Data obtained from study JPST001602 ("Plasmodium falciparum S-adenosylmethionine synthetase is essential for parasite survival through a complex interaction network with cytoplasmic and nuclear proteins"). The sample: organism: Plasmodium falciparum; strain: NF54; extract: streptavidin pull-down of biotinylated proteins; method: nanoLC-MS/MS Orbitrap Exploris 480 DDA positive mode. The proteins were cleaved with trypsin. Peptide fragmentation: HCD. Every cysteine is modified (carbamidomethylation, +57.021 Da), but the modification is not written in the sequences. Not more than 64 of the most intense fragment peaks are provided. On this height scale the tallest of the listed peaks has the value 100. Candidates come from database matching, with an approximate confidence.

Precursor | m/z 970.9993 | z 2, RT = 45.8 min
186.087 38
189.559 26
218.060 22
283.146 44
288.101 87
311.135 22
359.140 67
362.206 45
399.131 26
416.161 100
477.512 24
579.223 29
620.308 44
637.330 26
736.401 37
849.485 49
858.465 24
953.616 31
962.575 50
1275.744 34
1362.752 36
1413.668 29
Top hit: (ac)-MNAGYSDVVLLVQFSQK - 99%
Calculated mass: 1939.9713 Da
Bonds covered: 10 of 16
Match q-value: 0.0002
Residues whose order the peaks leave open: M1-N2, D7-V9, Q13-F14, S15-K17
Peak annotations: 186.087 -> int(NA); 288.101 -> b(2); 359.140 -> b(3); 362.206 -> y(3); 399.131 -> b(4)-NH3; 416.161 -> b(4); 579.223 -> b(5); 620.308 -> y(5)-NH3; 637.330 -> y(5); 736.401 -> y(6); 849.485 -> y(7); 962.575 -> y(8); 1275.744 -> y(11); 1362.752 -> y(12)